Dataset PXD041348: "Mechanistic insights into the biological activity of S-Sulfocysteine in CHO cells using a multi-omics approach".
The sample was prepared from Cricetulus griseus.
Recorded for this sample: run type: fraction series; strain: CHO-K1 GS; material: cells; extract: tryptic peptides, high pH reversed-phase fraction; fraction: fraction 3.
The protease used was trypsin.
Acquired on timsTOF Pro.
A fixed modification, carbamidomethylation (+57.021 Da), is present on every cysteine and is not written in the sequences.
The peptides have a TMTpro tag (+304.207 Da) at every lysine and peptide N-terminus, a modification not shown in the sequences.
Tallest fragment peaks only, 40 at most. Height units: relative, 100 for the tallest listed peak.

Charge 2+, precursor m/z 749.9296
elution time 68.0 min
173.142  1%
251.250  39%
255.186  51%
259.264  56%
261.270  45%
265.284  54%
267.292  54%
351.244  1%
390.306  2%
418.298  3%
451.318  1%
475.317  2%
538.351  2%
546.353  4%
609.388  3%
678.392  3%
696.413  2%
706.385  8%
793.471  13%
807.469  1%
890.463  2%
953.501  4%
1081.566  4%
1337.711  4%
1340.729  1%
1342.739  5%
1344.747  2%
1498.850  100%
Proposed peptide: IGACPSASK - 90%
Mods: only the fixed ones
Formula: C52[13C]14H113N13[15N]4O19S
Mass error: -1.6 ppm
Share of listed intensity explained: 32%
Bond coverage: 8 of 8
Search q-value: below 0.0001
Order not shown by the fragments: none
Marked peaks:
y1	451.318
y2	538.351
y3	609.388
y4	696.413
y5	793.471
y6	953.501
y8	1081.566
b1	418.298
b2	475.317
b3	546.353
b4	706.385
b6	890.463
a1	390.306
a4	678.392
prec	1498.850